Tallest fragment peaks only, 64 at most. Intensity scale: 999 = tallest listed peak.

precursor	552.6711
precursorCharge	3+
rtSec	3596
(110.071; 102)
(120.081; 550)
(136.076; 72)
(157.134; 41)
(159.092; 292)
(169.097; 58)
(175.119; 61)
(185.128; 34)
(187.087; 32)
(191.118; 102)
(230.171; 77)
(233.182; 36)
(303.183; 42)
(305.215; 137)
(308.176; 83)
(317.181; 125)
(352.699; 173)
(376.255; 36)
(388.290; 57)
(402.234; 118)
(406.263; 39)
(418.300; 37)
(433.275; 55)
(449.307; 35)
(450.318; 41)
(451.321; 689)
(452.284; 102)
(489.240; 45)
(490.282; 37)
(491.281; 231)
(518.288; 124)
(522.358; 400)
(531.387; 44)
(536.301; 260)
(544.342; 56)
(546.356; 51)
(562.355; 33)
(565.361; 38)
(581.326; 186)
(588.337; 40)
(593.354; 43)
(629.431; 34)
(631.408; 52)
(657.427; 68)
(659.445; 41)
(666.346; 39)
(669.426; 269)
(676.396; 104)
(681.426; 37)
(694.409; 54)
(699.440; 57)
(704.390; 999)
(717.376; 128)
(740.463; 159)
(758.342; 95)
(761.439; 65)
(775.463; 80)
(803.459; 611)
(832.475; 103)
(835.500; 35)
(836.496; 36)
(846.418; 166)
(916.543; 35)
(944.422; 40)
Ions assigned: 451.321 is y1; 522.358 is y2; 669.426 is y3; 740.463 is y4; 536.301 is b3; 704.390 is b5; 803.459 is b6; 916.543 is b7; 518.288 is b3-H2O; 676.396 is a5; 775.463 is a6; 157.134 is internal LA-CO; 169.097 is internal PA; 185.128 is internal LA; 452.284 is internal PAVLA; 120.081 is imm. F; 305.215 is tag ion
Interpretation: (tmtpro)-SGSPAVLAFAK(tmtpro) [99%]
Formula: C64[13C]14H128N14[15N]4O20; Calculated mass: 1654.9903 Da; Mass error: +0.7 ppm; Bond coverage: 7 of 10; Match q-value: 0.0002; Protein: Nuclear pore membrane glycoprotein 210 (NUP210, Q8TEM1); Location: 1725-1735; Taxon: Homo sapiens; Order not fixed by the main ion series: S1-S3, P4-A5

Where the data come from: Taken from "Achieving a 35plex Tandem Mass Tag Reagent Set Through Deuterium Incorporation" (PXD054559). Species: Homo sapiens. Sample conditions: material: cells. Protease: trypsin. Peptide fragmentation: HCD.